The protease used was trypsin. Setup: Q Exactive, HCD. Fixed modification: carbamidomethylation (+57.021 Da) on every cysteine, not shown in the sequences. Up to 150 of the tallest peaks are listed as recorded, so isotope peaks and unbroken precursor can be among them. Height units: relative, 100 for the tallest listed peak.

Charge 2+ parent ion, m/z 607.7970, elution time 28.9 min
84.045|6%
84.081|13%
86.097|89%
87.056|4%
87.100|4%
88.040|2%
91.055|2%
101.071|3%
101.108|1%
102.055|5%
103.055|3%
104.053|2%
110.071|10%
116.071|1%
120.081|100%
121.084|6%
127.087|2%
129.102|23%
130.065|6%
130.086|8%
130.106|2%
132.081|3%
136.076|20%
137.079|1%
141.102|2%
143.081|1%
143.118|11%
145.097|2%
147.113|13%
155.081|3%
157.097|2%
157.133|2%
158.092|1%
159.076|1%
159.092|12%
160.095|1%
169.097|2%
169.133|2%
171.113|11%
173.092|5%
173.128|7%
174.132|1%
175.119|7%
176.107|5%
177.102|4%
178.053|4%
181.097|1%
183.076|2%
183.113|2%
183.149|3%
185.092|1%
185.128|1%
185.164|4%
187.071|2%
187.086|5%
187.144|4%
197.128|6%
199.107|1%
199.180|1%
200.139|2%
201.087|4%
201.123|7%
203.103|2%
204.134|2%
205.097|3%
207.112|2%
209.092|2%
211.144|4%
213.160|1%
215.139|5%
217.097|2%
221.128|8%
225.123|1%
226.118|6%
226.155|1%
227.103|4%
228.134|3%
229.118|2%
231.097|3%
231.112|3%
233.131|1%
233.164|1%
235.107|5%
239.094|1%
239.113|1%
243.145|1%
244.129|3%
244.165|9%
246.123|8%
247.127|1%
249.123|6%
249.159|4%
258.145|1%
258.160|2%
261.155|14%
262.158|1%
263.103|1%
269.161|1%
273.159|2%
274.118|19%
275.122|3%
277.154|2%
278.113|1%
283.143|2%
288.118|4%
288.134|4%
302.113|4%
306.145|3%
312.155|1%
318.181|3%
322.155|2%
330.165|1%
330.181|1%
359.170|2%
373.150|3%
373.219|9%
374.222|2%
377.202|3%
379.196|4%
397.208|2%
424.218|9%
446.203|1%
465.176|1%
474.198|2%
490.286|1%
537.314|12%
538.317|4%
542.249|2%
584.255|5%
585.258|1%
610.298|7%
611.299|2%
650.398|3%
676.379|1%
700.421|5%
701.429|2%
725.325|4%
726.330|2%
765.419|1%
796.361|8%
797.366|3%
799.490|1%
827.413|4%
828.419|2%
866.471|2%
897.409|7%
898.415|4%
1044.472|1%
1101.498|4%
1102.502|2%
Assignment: LGFTADWYNK
Estimated confidence: secure, 99%
Modified residues: none; Mass error: +2.2 ppm; Share of listed intensity explained: 63%; Bond coverage: 9 of 9; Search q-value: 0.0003; Precursor neutral mass: 1213.579 Da
Labelled peaks: 84.08 -> immonium K-NH3, 86.10 -> immonium L/I, 87.06 -> immonium N, 87.10 -> immonium L/I iso1, 88.04 -> immonium D, 101.11 -> immonium K, 120.08 -> immonium F, 121.08 -> immonium F iso1, 129.10 -> y1-H2O, 130.09 -> y1-NH3, 130.11 -> y1-H2O iso1, 136.08 -> immonium Y, 137.08 -> immonium Y iso1, 143.12 -> a2, 145.10 -> int(TA-CO), 147.11 -> y1, 155.08 -> int(TA-H2O), 159.08 -> int(AD-CO), 159.09 -> immonium W, 160.10 -> immonium W iso1, 171.11 -> b2, 173.09 -> int(TA), 177.10 -> int(GF-CO), 187.07 -> int(AD), 205.10 -> int(GF), 221.13 -> int(FT-CO), 231.11 -> int(FT-H2O), 243.15 -> y2-H2O, 244.13 -> y2-NH3, 249.12 -> int(FT), 261.16 -> y2, 262.16 -> y2 iso1, 274.12 -> int(DW-CO), 275.12 -> int(DW-CO) iso1, 278.11 -> int(YN), 288.12 -> int(TAD), 288.13 -> int(GFT-H2O), 302.11 -> int(DW), 306.15 -> int(GFT), 318.18 -> b3, 373.15 -> int(ADW), 424.22 -> y3, 465.18 -> int(DWY), 474.20 -> int(TADW), 542.25 -> y9-H2O++, 610.30 -> y4, 611.30 -> y4 iso1, 725.33 -> y5, 726.33 -> y5 iso1, 796.36 -> y6, 797.37 -> y6 iso1, 897.41 -> y7, 898.42 -> y7 iso1, 1044.47 -> y8, 1101.50 -> y9, 1102.50 -> y9 iso1